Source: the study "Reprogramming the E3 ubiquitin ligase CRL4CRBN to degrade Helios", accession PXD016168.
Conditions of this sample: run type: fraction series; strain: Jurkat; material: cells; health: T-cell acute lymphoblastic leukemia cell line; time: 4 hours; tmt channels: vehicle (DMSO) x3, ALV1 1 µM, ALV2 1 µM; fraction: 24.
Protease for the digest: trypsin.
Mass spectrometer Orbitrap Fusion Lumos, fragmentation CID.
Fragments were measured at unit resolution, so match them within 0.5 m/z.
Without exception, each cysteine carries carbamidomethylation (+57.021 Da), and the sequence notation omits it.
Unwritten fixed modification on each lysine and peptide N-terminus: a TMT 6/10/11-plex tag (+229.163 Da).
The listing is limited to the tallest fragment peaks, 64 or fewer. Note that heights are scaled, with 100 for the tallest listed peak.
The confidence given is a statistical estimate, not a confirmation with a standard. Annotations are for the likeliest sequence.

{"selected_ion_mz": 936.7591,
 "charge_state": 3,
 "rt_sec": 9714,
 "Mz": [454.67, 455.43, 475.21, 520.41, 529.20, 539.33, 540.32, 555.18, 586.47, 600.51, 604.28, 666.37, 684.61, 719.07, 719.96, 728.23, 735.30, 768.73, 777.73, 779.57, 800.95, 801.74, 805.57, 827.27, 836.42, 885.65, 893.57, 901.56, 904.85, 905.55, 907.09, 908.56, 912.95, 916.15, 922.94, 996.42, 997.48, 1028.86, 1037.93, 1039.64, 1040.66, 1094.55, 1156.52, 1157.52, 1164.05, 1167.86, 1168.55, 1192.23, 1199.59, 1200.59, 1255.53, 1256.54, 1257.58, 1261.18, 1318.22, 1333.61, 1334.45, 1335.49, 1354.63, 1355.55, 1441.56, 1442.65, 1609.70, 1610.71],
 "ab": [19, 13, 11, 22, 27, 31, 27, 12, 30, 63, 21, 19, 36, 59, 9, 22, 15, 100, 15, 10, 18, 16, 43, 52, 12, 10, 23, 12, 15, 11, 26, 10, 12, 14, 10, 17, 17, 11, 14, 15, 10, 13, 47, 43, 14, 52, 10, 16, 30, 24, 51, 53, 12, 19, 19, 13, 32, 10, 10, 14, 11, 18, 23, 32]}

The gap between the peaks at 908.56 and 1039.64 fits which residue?
The spacing comes out at 131.08. That corresponds to methionine (M), residue mass 131.04.

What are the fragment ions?
475.21 is y(3) +WNR | 604.28 is y(4) +E | 735.30 is y(5) +M | 836.42 is y(6) +T | 996.42 is y(7) +C | 1156.52 is y(8) +C | 1255.53 is y(9) +V | 1354.63 is y(10) +V | 1441.56 is y(11) +S | 1609.70 is y(13) +PA | 805.57 is y(13)++ | 885.65 is y(14)++ +C | 529.20 is b(3) +VAE | 666.37 is b(4) +H | 779.57 is b(5) +L | 908.56 is b(6) +E | 454.67 is b(6)++ | 1039.64 is b(7) +M | 520.41 is b(7)++ | 1199.59 is b(8) +C | 600.51 is b(8)++ | 684.61 is b(10)++ +PA | 777.73 is b(12)++ +SV | 827.27 is b(13)++ +V | 907.09 is b(14)++ +C | 1167.86 is b(18)++ | 719.07 is b(11)-H2O++ | 1040.66 is b(7) iso1 | 1157.52 is y(8) iso1 | 1200.59 is b(8) iso1

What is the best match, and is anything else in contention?
1. VAEHLEMCPASVVCCTMEWNR - confident

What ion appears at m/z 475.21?
The peak at m/z 475.21 comes from y(3), that is, the last 3 residues (WNR), charge 1+.

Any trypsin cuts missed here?
No missed sites.

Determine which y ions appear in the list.
y3, y4, y5, y6, y7, y8, y9, y10, y11, y13 and y14.